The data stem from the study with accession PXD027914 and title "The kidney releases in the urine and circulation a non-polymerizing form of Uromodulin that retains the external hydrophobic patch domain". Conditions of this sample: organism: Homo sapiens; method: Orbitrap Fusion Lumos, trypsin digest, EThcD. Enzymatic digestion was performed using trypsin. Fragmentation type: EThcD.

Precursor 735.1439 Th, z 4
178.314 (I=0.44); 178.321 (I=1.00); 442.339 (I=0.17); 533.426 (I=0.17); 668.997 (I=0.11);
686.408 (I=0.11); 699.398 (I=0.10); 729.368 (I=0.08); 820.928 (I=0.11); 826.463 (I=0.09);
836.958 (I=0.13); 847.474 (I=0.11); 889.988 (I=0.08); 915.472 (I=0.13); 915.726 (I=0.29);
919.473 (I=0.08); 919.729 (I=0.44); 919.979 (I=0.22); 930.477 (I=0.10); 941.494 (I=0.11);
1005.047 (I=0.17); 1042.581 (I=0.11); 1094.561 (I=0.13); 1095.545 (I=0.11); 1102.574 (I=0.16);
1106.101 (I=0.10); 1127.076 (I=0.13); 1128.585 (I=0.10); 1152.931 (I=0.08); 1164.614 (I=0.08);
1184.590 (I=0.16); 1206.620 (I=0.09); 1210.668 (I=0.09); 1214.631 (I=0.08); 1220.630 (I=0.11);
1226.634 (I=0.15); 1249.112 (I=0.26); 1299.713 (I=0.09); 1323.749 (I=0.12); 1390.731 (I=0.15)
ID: VLLVEDDEKLAGLVSHFLSQHGFEVR
Conf.: good
Chemical formula: C133H209N35O40; Explained intensity: 25%; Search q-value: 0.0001; Measured neutral mass: 2936.546 Da; Order taken from the database: L2-V4, D7-E8, K9-G12, L13-Q20, H21-V25
Peaks accounted for:
178.314 (I=0.44) = none; 178.321 (I=1.00) = none; 442.339 (I=0.17) = c_4; 533.426 (I=0.17) = none; 668.997 (I=0.11) = none;
686.408 (I=0.11) = c_6; 699.398 (I=0.10) = none; 729.368 (I=0.08) = z_6+H; 820.928 (I=0.11) = none; 826.463 (I=0.09) = none;
836.958 (I=0.13) = none; 847.474 (I=0.11) = none; 889.988 (I=0.08) = none; 915.472 (I=0.13) = none; 915.726 (I=0.29) = none;
919.473 (I=0.08) = none; 919.729 (I=0.44) = none; 919.979 (I=0.22) = none; 930.477 (I=0.10) = c_8; 941.494 (I=0.11) = z_25+++;
1005.047 (I=0.17) = z_18++; 1042.581 (I=0.11) = none; 1094.561 (I=0.13) = none; 1095.545 (I=0.11) = none; 1102.574 (I=0.16) = none;
1106.101 (I=0.10) = c_20++; 1127.076 (I=0.13) = z_20++; 1128.585 (I=0.10) = none; 1152.931 (I=0.08) = none; 1164.614 (I=0.08) = none;
1184.590 (I=0.16) = z_21++; 1206.620 (I=0.09) = none; 1210.668 (I=0.09) = none; 1214.631 (I=0.08) = none; 1220.630 (I=0.11) = none;
1226.634 (I=0.15) = none; 1249.112 (I=0.26) = z_22++; 1299.713 (I=0.09) = c_12; 1323.749 (I=0.12) = none; 1390.731 (I=0.15) = c_25++